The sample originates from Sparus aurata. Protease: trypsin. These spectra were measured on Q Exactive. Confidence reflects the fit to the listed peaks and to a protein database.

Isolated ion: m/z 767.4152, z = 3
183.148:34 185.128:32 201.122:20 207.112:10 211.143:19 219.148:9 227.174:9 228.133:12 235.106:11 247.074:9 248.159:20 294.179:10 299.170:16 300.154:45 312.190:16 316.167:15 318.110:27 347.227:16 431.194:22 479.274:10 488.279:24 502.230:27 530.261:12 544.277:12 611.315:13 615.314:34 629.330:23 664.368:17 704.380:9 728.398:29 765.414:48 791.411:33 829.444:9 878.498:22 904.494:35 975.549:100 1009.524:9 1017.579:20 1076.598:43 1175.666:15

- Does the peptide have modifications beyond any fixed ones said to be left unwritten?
  No, none to report.

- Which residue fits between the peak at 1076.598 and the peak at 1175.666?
  Difference 99.068, in line with valine (V) (residue mass 99.068).

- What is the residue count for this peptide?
  Peptide length = 21 residues.

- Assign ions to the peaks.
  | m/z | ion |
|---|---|
| 183.148 | internal PL-CO |
| 185.128 | b2 |
| 201.122 | internal VT |
| 207.112 | internal SF-CO |
| 211.143 | internal PL |
| 227.174 | internal LL |
| 235.106 | internal SF |
| 247.074 | internal DM |
| 248.159 | y2 |
| 294.179 | internal TPL-H2O |
| 300.154 | b3 |
| 312.190 | internal TPL |
| 316.167 | internal MAL |
| 318.110 | internal DMA |
| 347.227 | y3 |
| 431.194 | b4 |
| 479.274 | y9-H2O^2 |
| 488.279 | y9^2 |
| 502.230 | b5 |
| 530.261 | internal PLTSM |
| 615.314 | b6 |
| 629.330 | internal PLTSMV |
| 664.368 | y6 |
| 728.398 | b7 |
| 765.414 | y7 |
| 878.498 | y8 |
| 975.549 | y9 |
| 1076.598 | y10 |
| 1175.666 | y11 |

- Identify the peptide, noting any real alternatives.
  ALDMALLYSFVTPLTSMVVTK, 0.99

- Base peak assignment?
  That peak, m/z 975.549, is y9: the last 9 residues (PLTSMVVTK), charge 1+.

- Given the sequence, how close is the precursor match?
  Calculated m/z 767.4142 implies an error of +1.3 ppm.

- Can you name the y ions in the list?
  y2, y3, y6, y7, y8, y9, y10 and y11.

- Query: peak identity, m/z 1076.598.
  The ion y10 gives the peak at m/z 1076.598; it corresponds to the last 10 residues (TPLTSMVVTK), charge 1+.